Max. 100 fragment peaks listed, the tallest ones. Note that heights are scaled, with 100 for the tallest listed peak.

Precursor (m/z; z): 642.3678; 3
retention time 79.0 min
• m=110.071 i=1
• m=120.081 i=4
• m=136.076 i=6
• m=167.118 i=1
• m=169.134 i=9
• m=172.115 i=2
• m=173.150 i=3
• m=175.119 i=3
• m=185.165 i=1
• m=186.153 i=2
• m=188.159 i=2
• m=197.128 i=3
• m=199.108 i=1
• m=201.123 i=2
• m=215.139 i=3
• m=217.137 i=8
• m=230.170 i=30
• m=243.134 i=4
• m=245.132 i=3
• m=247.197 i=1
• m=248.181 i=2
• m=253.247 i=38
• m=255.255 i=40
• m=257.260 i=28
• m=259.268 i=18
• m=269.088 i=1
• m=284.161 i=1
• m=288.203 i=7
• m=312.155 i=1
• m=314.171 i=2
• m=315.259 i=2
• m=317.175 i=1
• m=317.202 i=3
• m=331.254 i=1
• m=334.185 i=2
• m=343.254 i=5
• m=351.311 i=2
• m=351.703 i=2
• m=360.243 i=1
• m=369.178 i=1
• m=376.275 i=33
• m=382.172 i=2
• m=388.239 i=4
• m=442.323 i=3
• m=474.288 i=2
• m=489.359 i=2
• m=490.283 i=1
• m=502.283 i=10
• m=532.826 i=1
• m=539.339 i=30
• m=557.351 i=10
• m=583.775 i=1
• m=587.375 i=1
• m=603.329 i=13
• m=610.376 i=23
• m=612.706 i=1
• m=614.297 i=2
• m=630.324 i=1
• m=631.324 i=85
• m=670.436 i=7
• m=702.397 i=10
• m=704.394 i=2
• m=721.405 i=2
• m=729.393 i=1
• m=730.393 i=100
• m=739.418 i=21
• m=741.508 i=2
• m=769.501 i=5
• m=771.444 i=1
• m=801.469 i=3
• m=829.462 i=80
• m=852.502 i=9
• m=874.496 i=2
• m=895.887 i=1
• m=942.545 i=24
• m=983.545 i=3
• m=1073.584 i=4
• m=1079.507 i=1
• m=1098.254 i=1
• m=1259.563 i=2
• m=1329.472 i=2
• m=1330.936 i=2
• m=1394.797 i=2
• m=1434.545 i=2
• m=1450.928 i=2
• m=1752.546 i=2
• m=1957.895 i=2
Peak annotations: 376.275 is y1 +K(+229.16) | 539.339 is y2 +Y | 610.376 is y3 +A | 739.418 is y4 +E | 852.502 is y5 +I | 983.545 is y6 +M | 317.202 is b1 +(+229.16)-S | 388.239 is b2 +A | 502.283 is b3 +N | 631.324 is b4 +E | 730.393 is b5 +V | 829.462 is b6 +V | 942.545 is b7 +L | 1073.584 is b8 +M | 721.405 is y4-H2O | 614.297 is b4-NH3 | 360.243 is a2 | 474.288 is a3 | 603.329 is a4 | 702.397 is a5 | 801.469 is a6 | 215.139 is int(IE-CO) | 217.137 is int(LM-CO) | 243.134 is int(IE) | 245.132 is int(LM) | 314.171 is int(IEA) | 136.076 is imm Y | 230.170 is cleaved tag
Peptide: (+229.16)-SANEVVLMIEAYK(+229.16)
How sure: 0.99
Modified residues: a TMT 6/10/11-plex tag on the N-terminus and a TMT 6/10/11-plex tag on K13
Precursor error: +3.7 ppm
Backbone bonds with an ion: 12 of 12
Protein: DUF3700 domain-containing protein (KIW84_014940, A0A9D5BPE0)
Residues: 99-111
Taxon: Pisum sativum
Residues whose order the peaks leave open: none

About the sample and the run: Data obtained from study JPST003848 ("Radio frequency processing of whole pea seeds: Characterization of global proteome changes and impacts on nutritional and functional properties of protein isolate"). Organism: Lathyrus oleraceus subsp. oleraceus. Conditions of this sample: material: seed protein isolate. Cleavage enzyme: trypsin. The instrument was Q Exactive.